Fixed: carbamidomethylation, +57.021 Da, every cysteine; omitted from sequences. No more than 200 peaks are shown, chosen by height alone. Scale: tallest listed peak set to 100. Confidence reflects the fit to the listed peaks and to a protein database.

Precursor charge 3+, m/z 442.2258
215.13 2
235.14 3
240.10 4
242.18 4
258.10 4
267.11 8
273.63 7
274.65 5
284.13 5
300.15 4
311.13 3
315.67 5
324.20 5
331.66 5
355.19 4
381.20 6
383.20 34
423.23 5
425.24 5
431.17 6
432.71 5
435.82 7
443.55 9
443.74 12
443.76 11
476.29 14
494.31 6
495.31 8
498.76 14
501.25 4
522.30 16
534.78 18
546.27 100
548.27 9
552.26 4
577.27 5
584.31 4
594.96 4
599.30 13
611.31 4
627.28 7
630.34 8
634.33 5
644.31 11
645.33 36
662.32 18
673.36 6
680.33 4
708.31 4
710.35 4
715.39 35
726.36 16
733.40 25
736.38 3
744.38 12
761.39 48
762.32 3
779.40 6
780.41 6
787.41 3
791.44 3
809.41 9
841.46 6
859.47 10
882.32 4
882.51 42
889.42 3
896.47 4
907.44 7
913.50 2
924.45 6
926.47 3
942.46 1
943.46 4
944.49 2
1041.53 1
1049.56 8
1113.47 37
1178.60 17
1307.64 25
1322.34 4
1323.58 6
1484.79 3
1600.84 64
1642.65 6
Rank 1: EQAHK(hib)VYVQH
Match confidence: 0.90
PTMs: hydroxyisobutyrylation on K5
Chemical formula: C59H89N17O18
Calculated monoisotopic mass: 1323.6571 Da
Error: -1.2 ppm
Cleavages seen: 7 of 9
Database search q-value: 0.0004
Protein: NADPH--cytochrome P450 reductase (Por, P37040)
Taxon: Mus musculus
Precursor neutral mass: 1323.656 Da
Termini: one end was not made by the enzyme
Labelled peaks:
mz,ion
240.10,b2-H2O
258.10,b2
267.11,y2-NH3
273.63,y4²⁺
284.13,y2
311.13,b3-H2O
331.66,b5-H2O²⁺
381.20,b6-H2O²⁺
383.20,y3
498.76,y7²⁺
522.30,internal AHK(hib)V
546.27,y4
645.33,y5
662.32,b5-H2O
680.33,b5
761.39,b6-H2O
779.40,b6
859.47,y6
924.45,b7-H2O
942.46,b7
1041.53,b8
1178.60,y9-NH3

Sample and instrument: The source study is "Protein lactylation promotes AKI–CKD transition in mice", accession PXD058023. Biological source: Mus musculus. Sample details: material: kidney. Proteins were proteolysed with trypsin. Instrument | timsTOF Pro. These are deconvoluted peaks, so an ion of higher charge, the precursor included, can appear at its 1+ m/z.